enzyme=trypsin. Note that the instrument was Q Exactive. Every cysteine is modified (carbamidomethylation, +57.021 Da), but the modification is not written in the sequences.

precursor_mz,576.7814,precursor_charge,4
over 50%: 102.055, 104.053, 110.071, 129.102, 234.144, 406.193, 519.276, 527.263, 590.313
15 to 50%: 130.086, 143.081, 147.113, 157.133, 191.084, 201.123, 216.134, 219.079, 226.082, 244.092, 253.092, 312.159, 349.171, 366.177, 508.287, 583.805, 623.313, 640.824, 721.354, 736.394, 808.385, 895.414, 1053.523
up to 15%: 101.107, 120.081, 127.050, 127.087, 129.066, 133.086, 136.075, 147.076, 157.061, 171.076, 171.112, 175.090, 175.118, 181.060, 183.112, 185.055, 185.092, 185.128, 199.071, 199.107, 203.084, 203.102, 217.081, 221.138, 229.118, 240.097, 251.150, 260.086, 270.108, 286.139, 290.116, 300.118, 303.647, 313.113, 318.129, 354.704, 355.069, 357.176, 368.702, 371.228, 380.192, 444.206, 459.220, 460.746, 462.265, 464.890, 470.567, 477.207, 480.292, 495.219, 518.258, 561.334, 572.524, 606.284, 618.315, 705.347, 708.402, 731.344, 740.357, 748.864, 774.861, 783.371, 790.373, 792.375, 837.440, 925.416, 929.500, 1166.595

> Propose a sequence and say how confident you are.
KEIHDITTDLNESSMAIGDSK (99%)

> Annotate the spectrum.
234.144 [y2], 110.071 [imm(H)], 129.102 [y1-H2O], 527.263 [b9++], 590.313 [y6], 102.055 [imm(E)], 104.053 [imm(M)], 406.193 [y4], 519.276 [y5], 808.385 [y8], 130.086 [y1-NH3], 721.354 [y7], 623.313 [b5], 147.113 [y1], 253.092 [internal HD], 201.123 [internal DI-CO], 366.177 [internal IHD], 157.133 [internal AI-CO], 1053.523 [b9], 583.805 [b10++], 640.824 [b11++], 244.092 [internal NE], 895.414 [y9], 216.134 [y2-H2O], 219.079 [internal SM], 508.287 [b4], 191.084 [internal SM-CO], 736.394 [b6], 226.082 [internal NE-H2O], 349.171 [y3], 312.159 [b5++], 495.219 [internal EIHD], 705.347 [b12++], 175.090 [y3++], 783.371 [b14-H2O++], 185.092 [internal TT-H2O], 203.084 [internal MA], 1166.595 [b10], 251.150 [internal IH], 300.118 [internal TTD-H2O], 318.129 [internal TTD], 368.702 [b6++], 371.228 [b3], 444.206 [internal TDLN], 171.112 [internal IG], 199.071 [internal TD-H2O], 518.258 [b9-H2O++], 286.139 [internal IGD], 460.746 [b8-H2O++], 790.373 [y8-H2O], 572.524 [precursor-NH3++++], 740.357 [b13-NH3++], 357.176 [internal LNE], 217.081 [internal TD], 303.647 [b5-NH3++], 606.284 [b5-NH3], 837.440 [b7], 260.086 [internal GDS], 229.118 [internal DI], 290.116 [internal SMA], 708.402 [a6], 203.102 [internal TT], 792.375 [b14++], 470.567 [b12+++], 480.292 [a4], 748.864 [b13++], 185.128 [internal AI], 380.192 [internal EIH], 101.107 [a1]

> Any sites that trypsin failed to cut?
The peptide has 1, after K1.

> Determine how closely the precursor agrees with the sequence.
m/z (calc) = 576.7811; error = +0.6 ppm.

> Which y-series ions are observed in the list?
y1, y2, y3, y4, y5, y6, y7, y8 and y9.